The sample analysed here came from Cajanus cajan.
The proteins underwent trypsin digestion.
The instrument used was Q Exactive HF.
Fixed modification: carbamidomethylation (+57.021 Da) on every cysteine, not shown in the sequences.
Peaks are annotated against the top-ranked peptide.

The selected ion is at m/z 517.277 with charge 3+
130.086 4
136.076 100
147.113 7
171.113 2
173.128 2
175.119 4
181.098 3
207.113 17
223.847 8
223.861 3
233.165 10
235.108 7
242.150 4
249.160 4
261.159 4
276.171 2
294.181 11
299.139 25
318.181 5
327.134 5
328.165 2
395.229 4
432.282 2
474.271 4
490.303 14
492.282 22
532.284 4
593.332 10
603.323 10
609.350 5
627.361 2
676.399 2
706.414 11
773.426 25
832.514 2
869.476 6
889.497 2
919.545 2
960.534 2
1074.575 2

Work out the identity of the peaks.
m/z 136.076: imm Y
m/z 207.113: a2
m/z 490.303: y4
m/z 294.181: y2
m/z 147.113: y1
m/z 235.108: b2
m/z 242.150: int. LQ
m/z 130.086: y1-NH3
m/z 889.497: y7
m/z 960.534: y8
m/z 627.361: y5
m/z 276.171: y2-H2O
m/z 1074.575: y9

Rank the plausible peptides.
AYLQNAYVHPVFK
Posterior probability: 0.99
Alternatives: none

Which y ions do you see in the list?
y1, y2, y4, y5, y7, y8 and y9.

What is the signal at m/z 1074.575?
m/z 1074.575 is due to y9, that is, the last 9 residues (NAYVHPVFK), charge 1+.

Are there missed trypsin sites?
The peptide contains none.